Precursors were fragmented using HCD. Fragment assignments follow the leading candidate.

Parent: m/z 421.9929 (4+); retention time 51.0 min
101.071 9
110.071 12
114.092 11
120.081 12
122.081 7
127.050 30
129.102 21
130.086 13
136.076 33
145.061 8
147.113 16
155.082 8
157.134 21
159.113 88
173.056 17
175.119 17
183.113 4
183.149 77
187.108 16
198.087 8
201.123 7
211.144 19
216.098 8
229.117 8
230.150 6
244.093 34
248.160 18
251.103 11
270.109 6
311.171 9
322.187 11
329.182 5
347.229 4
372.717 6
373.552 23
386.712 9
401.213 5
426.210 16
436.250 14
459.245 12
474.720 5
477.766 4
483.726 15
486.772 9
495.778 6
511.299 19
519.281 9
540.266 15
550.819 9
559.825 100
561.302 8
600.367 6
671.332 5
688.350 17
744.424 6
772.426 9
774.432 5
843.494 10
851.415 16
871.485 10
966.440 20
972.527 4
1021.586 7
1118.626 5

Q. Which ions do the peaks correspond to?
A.
147.113,y1 +K
248.160,y2 +T
347.229,y3 +V
600.367,y6 +PGV
1021.586,y10
511.299,y10(2+)
559.825,y11(2+) +P
373.552,y11(3+)
173.056,b2 +GD
244.093,b3 +A
129.102,y1-H2O
130.086,y1-NH3
230.150,y2-H2O
550.819,y11-H2O(2+)
145.061,a2
216.098,a3
519.281,PGAHR internal
110.071,Imm-H

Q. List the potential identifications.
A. GDALPIPGAHRPGVVTK, 99%

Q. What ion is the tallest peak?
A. m/z: 559.825 | Ion: y11(2+) | Description: the last 11 residues (PGAHRPGVVTK), charge 2+

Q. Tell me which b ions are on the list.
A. b2 and b3.

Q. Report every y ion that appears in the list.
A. y1, y2, y3, y6, y10 and y11.

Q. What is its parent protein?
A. Cytosolic 10-formyltetrahydrofolate dehydrogenase (ALDH1L1, O75891), residues 258 to 274.